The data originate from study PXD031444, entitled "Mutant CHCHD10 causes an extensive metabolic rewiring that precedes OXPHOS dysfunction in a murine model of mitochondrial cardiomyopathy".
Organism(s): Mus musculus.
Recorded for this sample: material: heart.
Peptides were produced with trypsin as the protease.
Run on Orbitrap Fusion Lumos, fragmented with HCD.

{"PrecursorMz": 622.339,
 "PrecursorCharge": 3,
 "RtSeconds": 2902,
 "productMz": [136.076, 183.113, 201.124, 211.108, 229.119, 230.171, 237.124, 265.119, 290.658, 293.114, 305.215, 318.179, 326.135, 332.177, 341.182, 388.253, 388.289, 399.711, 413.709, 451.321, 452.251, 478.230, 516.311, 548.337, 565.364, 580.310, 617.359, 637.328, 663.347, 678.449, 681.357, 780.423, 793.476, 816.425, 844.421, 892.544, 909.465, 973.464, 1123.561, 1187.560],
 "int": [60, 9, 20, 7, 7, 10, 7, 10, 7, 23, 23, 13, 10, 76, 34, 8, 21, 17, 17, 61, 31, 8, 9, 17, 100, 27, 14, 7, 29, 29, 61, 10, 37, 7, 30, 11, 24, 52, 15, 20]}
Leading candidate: [TMTpro]-M[Oxidation]QTYEVDLNK[TMTpro] (99%)
Calculated monoisotopic mass: 1863.9897 Da
Backbone bonds with an ion: 9 of 9
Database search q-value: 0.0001
Organism: Mus musculus
Order taken from the database: none
Fragment matches:
136.08,immonium Y
201.12,int. EV-CO
211.11,int. EV-H2O
229.12,int. EV
237.12,int. TY-CO
265.12,int. TY
293.11,int. YE
305.22,whole tag
451.32,y1
452.25,b1
516.31,b2-CH4SO
548.34,y2-NH3
565.36,y2
580.31,b2
617.36,b3-CH4SO
663.35,b3-H2O
678.45,y3
681.36,b3
780.42,b4-CH4SO
793.48,y4
816.43,a4
844.42,b4
892.54,y5
909.47,b5-CH4SO
973.46,b5
1123.56,b7-CH4SO
1187.56,b7